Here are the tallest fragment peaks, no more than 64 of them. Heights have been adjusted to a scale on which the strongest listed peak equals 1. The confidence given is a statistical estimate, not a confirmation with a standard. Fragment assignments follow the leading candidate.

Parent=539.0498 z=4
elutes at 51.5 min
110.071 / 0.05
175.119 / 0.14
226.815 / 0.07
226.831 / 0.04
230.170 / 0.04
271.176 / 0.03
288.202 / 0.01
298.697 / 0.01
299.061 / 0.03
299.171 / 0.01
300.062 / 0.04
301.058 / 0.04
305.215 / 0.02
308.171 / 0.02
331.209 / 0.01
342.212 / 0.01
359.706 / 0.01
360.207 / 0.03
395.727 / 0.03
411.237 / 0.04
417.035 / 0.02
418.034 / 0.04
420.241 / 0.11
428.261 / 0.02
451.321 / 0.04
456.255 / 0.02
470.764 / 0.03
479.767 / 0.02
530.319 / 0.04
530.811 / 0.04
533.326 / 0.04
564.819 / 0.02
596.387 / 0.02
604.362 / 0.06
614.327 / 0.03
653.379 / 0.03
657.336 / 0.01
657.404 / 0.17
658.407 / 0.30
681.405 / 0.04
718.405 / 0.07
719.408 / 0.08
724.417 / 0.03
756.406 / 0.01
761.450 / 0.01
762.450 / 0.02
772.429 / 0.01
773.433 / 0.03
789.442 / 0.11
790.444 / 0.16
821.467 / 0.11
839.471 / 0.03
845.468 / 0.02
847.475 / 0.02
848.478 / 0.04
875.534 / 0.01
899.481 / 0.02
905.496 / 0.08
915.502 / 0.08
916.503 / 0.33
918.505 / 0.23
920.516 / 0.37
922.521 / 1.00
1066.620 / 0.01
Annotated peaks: 821.467 (y5) | 420.241 (b9++) | 110.071 (immonium H) | 681.405 (b7) | 451.321 (y1) | 411.237 (y5++) | 724.417 (y4) | 653.379 (y3) | 470.764 (y6-H2O++) | 839.471 (b9) | 479.767 (y6++) | 428.261 (b4) | 564.819 (y8++) | 305.215 (tag ion) | 756.406 (y12-H2O++)
Best hit: TGIRPVGTGWAVHPADSK[+304.2071] (probable)
Modified residues: a TMTpro tag on K18
Molecular formula: C90[13C]7H154N26[15N]2O27
Monoisotopic mass: 2152.1714 Da
Precursor error: -0.6 ppm
Protein match: phosphatidylserine decarboxylase (psd, Q6MLZ2)
Residues: 80-97
Organism: Bdellovibrio bacteriovorus
Neutral mass: 2152.170 Da

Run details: Protease used: trypsin. Analysis was carried out on Orbitrap Fusion Lumos.